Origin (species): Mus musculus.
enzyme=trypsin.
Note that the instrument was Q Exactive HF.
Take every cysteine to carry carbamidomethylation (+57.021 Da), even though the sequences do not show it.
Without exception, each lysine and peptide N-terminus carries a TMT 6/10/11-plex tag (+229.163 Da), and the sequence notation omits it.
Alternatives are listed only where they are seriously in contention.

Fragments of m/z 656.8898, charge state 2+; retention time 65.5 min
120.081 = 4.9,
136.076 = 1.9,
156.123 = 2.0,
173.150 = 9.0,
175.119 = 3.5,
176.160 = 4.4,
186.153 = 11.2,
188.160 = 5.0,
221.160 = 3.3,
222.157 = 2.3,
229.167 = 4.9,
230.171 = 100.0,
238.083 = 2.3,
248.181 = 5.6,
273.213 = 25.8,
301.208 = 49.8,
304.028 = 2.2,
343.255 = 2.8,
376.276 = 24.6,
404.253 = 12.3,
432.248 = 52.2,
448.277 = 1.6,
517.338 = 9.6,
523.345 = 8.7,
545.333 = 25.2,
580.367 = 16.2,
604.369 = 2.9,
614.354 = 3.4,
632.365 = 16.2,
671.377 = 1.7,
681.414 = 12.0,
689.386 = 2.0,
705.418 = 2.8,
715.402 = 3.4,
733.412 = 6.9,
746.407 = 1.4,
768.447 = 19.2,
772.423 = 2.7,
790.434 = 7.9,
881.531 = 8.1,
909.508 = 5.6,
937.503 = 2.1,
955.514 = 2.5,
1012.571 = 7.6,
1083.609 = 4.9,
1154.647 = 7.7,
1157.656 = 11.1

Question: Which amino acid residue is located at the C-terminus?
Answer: K, that is, lysine.

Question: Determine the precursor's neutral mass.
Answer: Neutral mass: 1311.765 Da; formula: (m/z − 1.00728) × 2.

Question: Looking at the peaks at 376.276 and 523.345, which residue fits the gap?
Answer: A residue mass of 147.068, that of phenylalanine (F), matches the observed gap of 147.069.

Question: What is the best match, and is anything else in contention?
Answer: AMLSTGFK - near certain

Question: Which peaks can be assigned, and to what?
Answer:
- immonium F, 120.081
- tag ion, 230.171
- a1, 273.213
- b1, 301.208
- y1, 376.276
- a2, 404.253
- b2, 432.248
- a3, 517.338
- y2, 523.345
- b3, 545.333
- y3, 580.367
- a4, 604.369
- b4-18, 614.354
- b4, 632.365
- y4, 681.414
- a5, 705.418
- b5-18, 715.402
- b5, 733.412
- y5, 768.447
- b6-18, 772.423
- b6, 790.434
- y6, 881.531
- a7, 909.508
- b7, 937.503
- y7, 1012.571

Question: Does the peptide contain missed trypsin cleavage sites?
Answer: It has none.

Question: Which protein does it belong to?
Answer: Carbamoyl-phosphate synthase [ammonia], mitochondrial (Cps1, Q8C196), residues 1349 to 1356; number of other genes with the same peptide: 1.

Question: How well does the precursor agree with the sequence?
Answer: Since the calculated m/z is 656.8886, the error works out to +1.8 ppm.